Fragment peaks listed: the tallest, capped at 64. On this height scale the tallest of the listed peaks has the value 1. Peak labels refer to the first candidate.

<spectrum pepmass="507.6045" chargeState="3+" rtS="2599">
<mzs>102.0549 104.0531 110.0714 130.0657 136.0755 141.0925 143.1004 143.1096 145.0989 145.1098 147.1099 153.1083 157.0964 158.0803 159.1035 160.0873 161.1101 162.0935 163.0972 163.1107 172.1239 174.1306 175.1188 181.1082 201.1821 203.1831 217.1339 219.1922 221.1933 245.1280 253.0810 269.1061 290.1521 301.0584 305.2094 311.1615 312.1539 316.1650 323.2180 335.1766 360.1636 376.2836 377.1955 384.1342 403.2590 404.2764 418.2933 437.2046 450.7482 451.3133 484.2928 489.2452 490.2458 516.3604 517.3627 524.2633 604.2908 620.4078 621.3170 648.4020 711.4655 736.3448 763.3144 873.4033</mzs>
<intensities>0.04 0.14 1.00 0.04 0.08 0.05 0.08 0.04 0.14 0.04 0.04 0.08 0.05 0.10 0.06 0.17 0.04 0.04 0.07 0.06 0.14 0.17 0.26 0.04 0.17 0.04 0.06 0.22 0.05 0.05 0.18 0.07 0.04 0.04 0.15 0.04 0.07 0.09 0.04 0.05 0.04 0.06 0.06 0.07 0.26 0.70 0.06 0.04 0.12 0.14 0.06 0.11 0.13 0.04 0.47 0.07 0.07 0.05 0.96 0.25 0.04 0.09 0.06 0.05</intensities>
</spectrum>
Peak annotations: 175.1188: y1, 377.1955: y3, 524.2633: y4, 621.3170: y5, 311.1615: y5++, 736.3448: y6, 873.4033: y7, 437.2046: y7++, 404.2764: b1, 517.3627: b2, 648.4020: b3, 450.7482: b5++, 604.2908: y5-NH3, 376.2836: a1, 620.4078: a3, 217.1339: int PF-CO, 245.1280: int PF, 269.1061: int MH, 316.1650: int PFA, 384.1342: int MHD, 104.0531: imm(M), 110.0714: imm(H), 305.2094: tag ion
Top candidate: (+304.21)-VIMHDPFAMR (99%)
Mods: an iTRAQ 8-plex tag on the N-terminus
Molecular formula: C61[13C]7H109N18[15N]O16S2
Calculated monoisotopic mass: 1519.7946 Da
Precursor mass error: -1.9 ppm
Explained intensity: 59%
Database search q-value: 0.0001
Precursor neutral mass: 1519.792 Da
Residues the ladder does not order: A8-M9

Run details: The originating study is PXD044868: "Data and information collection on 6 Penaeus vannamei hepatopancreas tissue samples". The sample was sourced from Penaeus vannamei. Recorded for this sample: material: hepatopancreas; treatment: white spot syndrome virus infection; time: 12 h post infection. Digestion of the proteins employed trypsin. The data come from Q Exactive HF.